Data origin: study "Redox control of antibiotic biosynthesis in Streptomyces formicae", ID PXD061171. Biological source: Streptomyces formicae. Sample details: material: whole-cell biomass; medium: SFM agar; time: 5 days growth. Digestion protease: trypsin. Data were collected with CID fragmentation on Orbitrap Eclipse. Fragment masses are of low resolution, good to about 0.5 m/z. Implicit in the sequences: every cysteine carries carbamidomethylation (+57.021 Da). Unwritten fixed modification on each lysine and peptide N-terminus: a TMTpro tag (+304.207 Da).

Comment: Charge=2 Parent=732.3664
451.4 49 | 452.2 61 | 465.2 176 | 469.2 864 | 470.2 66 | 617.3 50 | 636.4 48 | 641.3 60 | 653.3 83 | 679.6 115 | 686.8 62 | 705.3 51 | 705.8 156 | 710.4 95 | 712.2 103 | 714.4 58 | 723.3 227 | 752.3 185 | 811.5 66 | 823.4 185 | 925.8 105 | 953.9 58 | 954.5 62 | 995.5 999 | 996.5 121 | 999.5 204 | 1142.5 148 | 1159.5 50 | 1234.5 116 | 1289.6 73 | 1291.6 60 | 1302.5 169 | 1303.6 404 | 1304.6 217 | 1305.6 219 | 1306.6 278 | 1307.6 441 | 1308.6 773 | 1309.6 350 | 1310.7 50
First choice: CSTVAGDFFR
Confidence: 99%
PTMs: only the fixed ones; Molecular formula: C58[13C]7H99N15[15N]2O19S; Error: -1.2 ppm; Bonds covered: 7 of 9; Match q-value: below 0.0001; Organism: Streptomyces formicae
Annotated peaks: 452.2 is y3-NH3, 465.2 is b1, 469.2 is y3, 470.2 is y3 13C, 641.3 is y5, 653.3 is b3, 712.2 is y6, 723.3 is precursor-H2O^2, 752.3 is b4, 811.5 is y7, 823.4 is b5, 995.5 is b7, 996.5 is b7 13C, 999.5 is y9, 1142.5 is b8, 1289.6 is b9